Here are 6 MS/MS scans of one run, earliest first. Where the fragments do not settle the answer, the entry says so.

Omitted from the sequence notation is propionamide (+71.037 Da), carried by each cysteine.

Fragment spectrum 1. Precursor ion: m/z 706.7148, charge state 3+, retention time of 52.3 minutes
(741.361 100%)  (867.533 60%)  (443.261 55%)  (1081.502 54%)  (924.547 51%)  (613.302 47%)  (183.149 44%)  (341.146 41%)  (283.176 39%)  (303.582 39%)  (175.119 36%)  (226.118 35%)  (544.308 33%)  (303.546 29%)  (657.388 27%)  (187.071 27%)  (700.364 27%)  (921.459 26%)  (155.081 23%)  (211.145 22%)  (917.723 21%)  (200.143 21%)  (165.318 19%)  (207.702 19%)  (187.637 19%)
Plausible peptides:
#1 RVNAGDQPGADLGPLITPQAK (90%)
Chemical formula: C91H152N28O30
Calculated monoisotopic mass: 2117.1229 Da
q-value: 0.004
Order not fixed by the main ion series: R1-D6, P8-D11, P14-L15, P18-K21
Fragment ions:
  155.081 internal PG
  183.149 internal PL-CO
  187.071 internal AD
  211.145 internal PL
  226.118 internal QP
  341.146 internal DQP
  443.261 y4+
  544.308 y5+
  613.302 b6+
  657.388 y6+
  741.361 b7+
  867.533 y8+
  924.547 y9+
  1081.502 b11+

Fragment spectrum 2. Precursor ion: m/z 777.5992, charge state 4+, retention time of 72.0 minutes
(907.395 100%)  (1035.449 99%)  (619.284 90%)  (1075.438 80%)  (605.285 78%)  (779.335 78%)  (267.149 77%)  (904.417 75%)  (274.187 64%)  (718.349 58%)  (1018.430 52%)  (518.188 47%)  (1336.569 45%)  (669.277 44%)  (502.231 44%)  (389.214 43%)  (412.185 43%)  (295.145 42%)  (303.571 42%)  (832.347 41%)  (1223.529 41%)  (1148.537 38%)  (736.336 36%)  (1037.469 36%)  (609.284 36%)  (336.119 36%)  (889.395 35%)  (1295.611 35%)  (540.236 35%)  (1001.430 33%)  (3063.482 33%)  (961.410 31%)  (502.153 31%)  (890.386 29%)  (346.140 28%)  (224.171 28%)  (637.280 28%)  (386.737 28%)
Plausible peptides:
#1 YDGSTIVPGEQGAEYQDFIQQCTDDVR as its M+2 isotope (85%)
#2 anything else (15%)
Chemical formula: C132H197N35O50S
Calculated monoisotopic mass: 3104.3669 Da
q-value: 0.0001
Order not fixed by the main ion series: D2-G3, S4-I6, V7-D17, T23-D24, V26-R27
Fragment ions:
  274.187 y2+
  336.119 b3+
  389.214 y3+
  412.185 internal PGEQ
  605.285 y5+
  609.284 a6+
  637.280 b6+
  718.349 b7-H2O+
  736.336 y26++++
  779.335 y6+
  907.395 y7+
  1018.430 y8-NH3+
  1035.449 y8+
  1148.537 y9+
  1295.611 y10+

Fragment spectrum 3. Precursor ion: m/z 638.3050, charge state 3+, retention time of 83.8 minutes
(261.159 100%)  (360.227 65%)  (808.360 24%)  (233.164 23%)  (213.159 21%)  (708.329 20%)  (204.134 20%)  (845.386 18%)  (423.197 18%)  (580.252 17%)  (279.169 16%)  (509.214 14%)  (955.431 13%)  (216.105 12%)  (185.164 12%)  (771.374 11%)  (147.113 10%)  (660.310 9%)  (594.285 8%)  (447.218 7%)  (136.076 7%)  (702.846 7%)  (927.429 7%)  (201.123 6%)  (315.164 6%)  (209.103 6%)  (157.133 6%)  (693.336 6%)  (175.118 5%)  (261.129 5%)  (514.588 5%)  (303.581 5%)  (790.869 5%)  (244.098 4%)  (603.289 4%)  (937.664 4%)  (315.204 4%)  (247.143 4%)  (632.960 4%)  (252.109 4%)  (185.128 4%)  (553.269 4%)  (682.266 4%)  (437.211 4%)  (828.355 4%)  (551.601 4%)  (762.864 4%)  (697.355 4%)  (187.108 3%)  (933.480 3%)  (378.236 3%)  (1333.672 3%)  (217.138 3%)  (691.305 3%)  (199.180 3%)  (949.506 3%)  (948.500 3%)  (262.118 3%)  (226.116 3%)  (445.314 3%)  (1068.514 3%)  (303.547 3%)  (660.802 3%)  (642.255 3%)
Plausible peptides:
#1 M[+15.9949]IQ[-17.0265]HALDFIHNFNEGK (70%)
#2 anything else (30%)
Fragment ions:
  147.113 y1+
  187.108 y2-NH3+
  204.134 y2+
  261.129 b2+
  315.164 y3-H2O+
  423.197 y7++
  437.211 internal HALD
  447.218 y4+
  509.214 b4+
  514.588 y13+++
  553.269 y9++
  580.252 b5+
  594.285 y5+
  603.289 b10++
  660.310 b11++
  691.305 y6-NH3+
  693.336 b6+
  702.846 y12++
  708.329 y6+
  762.864 y13-NH3++
  771.374 y13++
  790.869 b13++
  808.360 b7+
  828.355 y7-NH3+
  845.386 y7+
  927.429 a8+
  955.431 b8+
  1068.514 b9+

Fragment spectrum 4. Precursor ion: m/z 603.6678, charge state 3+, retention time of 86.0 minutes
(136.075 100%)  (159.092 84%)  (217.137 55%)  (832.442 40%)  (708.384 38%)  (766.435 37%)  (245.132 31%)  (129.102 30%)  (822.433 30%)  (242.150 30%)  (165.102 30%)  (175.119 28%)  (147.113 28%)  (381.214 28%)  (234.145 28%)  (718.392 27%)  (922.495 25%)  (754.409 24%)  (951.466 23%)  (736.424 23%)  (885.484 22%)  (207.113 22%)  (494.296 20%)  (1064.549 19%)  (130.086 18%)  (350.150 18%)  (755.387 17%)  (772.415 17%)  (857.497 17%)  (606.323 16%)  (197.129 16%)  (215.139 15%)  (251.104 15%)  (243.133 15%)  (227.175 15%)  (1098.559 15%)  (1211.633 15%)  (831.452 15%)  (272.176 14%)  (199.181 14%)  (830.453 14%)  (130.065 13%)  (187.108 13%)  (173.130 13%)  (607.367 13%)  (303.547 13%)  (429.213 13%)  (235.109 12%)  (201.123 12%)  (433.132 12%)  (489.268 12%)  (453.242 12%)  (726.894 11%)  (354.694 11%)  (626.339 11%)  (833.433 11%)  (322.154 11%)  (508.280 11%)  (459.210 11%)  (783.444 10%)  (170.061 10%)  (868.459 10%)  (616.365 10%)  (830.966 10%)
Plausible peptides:
#1 FQGRPVSLWELLFSK as its M+2 isotope (99%)
Chemical formula: C87H131N21O21
Calculated monoisotopic mass: 1805.9828 Da
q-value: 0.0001
Order not fixed by the main ion series: G3-R4, P5-S7, E10-L11
Fragment ions:
  129.102 y1-H2O+
  130.086 y1-NH3+
  147.113 y1+
  159.092 imm. W
  234.145 y2+
  245.132 b4++
  381.214 y3+
  429.213 internal LWE
  453.242 y7-NH3++
  494.296 y4+
  736.424 y6+
  754.409 b7-H2O+
  755.387 b7-NH3+
  766.435 y13++
  772.415 b7+
  822.433 b14-NH3++
  830.453 y14++
  857.497 a8+
  868.459 b8-NH3+
  885.484 b8+
  922.495 y7+

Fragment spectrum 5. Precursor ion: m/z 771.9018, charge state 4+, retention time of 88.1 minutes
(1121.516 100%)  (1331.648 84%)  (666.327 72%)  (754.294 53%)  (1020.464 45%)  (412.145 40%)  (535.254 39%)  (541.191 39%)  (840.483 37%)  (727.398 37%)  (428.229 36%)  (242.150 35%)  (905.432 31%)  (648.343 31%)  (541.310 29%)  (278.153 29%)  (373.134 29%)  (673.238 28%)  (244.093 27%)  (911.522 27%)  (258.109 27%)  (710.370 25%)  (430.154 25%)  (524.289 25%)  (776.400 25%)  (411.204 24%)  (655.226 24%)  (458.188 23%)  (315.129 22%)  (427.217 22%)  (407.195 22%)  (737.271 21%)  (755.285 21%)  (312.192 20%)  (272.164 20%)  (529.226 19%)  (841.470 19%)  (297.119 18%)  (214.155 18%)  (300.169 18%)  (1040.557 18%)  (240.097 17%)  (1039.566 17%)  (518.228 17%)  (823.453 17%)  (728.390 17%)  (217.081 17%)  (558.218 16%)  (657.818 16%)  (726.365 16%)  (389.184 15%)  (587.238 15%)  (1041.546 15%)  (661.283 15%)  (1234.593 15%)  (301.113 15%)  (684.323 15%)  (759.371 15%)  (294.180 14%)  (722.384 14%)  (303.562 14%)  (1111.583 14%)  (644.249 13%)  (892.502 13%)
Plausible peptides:
#1 QLWLWLAEAEQTLGLPITDEQIQEMK as its M+1 isotope (98%)
Chemical formula: C140H219N33O43S
Calculated monoisotopic mass: 3082.5685 Da
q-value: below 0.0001
Order not fixed by the main ion series: Q1-L2, E10-L15, M25-K26
Fragment ions:
  214.155 a2+
  217.081 internal TD
  240.097 internal EQ-H2O
  242.150 b2+
  258.109 internal EQ
  278.153 y2+
  294.180 internal PIT-H2O
  300.169 internal LW
  312.192 internal PIT
  373.134 internal DEQ
  389.184 y3-H2O+
  407.195 y3+
  411.204 b3-NH3+
  427.217 internal PITD
  428.229 b3+
  458.188 internal EAEQ
  518.228 y4-NH3+
  524.289 b4-NH3+
  535.254 y4+
  541.310 b4+
  648.343 y5+
  657.818 y11-NH3++
  666.327 y11++
  684.323 internal PITDEQ
  710.370 b5-NH3+
  727.398 b5+
  759.371 y6-NH3+
  776.400 y6+
  823.453 b6-NH3+
  840.483 b6+
  905.432 y7+
  911.522 b7+
  1020.464 y8+
  1040.557 b8+
  1111.583 b9+
  1121.516 y9+
  1234.593 y10+
  1331.648 y11+

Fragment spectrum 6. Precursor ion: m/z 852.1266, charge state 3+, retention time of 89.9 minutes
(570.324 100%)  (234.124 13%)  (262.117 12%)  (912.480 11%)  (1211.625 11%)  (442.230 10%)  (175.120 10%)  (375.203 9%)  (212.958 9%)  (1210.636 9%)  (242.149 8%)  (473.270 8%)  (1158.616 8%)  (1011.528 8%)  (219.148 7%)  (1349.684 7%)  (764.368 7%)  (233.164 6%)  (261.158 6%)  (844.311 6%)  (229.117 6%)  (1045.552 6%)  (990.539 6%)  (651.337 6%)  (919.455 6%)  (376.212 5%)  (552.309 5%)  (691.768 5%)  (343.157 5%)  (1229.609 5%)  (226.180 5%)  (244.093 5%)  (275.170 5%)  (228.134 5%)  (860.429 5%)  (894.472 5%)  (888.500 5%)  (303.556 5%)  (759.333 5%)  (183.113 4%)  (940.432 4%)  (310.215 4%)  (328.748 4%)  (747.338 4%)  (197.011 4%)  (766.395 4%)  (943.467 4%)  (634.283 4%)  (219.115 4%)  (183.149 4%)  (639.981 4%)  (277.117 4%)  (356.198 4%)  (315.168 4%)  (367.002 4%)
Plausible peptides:
#1 NFLQNFLLYGIAFVENVPPTQK as its M+2 isotope (99%)
Chemical formula: C122H182N28O32
Calculated monoisotopic mass: 2551.3475 Da
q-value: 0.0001
Order not fixed by the main ion series: N1-F2, Q4-F6, Y9-G10, I11-A12, E15-V17, Q21-K22
Fragment ions:
  228.134 y4-H2O++
  229.117 internal VE
  233.164 internal FL-CO
  234.124 a2+
  242.149 internal LQ
  244.093 internal EN
  261.158 internal FL
  262.117 b2+
  275.170 y2+
  375.203 b3+
  376.212 y3+
  442.230 internal VENV
  473.270 y4+
  552.309 y5-H2O+
  570.324 y5+
  747.338 b6-NH3+
  764.368 b6+
  766.395 y7-NH3+
  860.429 b7-NH3+
  894.472 y8-H2O+
  912.480 y8+
  990.539 b8+
  1011.528 y9+
  1158.616 y10+
  1210.636 b10+
  1211.625 y11-H2O+

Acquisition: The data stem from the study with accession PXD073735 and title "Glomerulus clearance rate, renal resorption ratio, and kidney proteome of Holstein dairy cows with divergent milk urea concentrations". Species sampled: Bos taurus. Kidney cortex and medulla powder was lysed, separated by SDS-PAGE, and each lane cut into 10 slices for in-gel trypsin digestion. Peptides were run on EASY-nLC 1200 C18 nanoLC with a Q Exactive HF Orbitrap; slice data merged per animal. The enzyme used for digestion was trypsin. Instrument used: Q Exactive HF.